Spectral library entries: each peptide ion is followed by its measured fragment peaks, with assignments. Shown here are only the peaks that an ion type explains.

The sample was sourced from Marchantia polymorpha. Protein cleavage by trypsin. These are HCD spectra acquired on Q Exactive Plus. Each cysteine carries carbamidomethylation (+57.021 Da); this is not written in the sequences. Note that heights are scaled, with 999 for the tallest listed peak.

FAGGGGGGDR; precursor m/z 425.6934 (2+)
- {101.071, 63} (int(AG-CO))
- {112.087, 21} (R-NH3 immonium)
- {115.050, 39} (int(GG))
- {120.081, 999} (F immonium)
- {129.065, 34} (int(AG))
- {158.092, 42} (y1-NH3)
- {175.119, 186} (y1)
- {191.118, 492} (a2)
- {219.113, 246} (b2)
- {231.111, 18} (y5++)
- {276.135, 21} (b3)
- {288.128, 21} (y7++)
- {347.166, 22} (y3)
- {404.189, 37} (y4)
- {461.210, 50} (y5)
- {518.231, 84} (y6)
- {575.252, 132} (y7)
- {615.248, 27} (y8-NH3)
- {632.274, 806} (y8)
- {703.310, 251} (y9)
Match probability: 99%

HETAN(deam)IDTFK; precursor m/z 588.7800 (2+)
- {102.055, 229} (E immonium)
- {110.071, 999} (H immonium)
- {120.081, 360} (F immonium)
- {129.102, 714} (y1-H2O)
- {130.086, 318} (y1-NH3)
- {147.113, 470} (y1)
- {239.114, 258} (a2)
- {249.098, 164} (b2-H2O)
- {267.108, 680} (b2)
- {276.170, 50} (y2-H2O)
- {294.181, 136} (y2)
- {300.154, 493} (int(AN(deam)I))
- {325.150, 56} (b6-H2O++)
- {368.157, 69} (b3)
- {395.228, 273} (y3)
- {510.254, 157} (y4)
- {554.220, 86} (b5)
- {579.772, 186} (p-H2O++)
- {606.318, 83} (y5-NH3)
- {623.348, 196} (y5)
- {667.298, 78} (b6)
- {738.359, 153} (y6)
- {782.337, 108} (b7)
- {809.400, 82} (y7)
- {865.363, 92} (b8-H2O)
- {883.368, 53} (b8)
- {892.431, 64} (y8-H2O)
- {910.447, 367} (y8)
- {1012.432, 70} (b9-H2O)
- {1021.470, 56} (y9-H2O)
- {1039.503, 193} (y9)
Match probability: 99%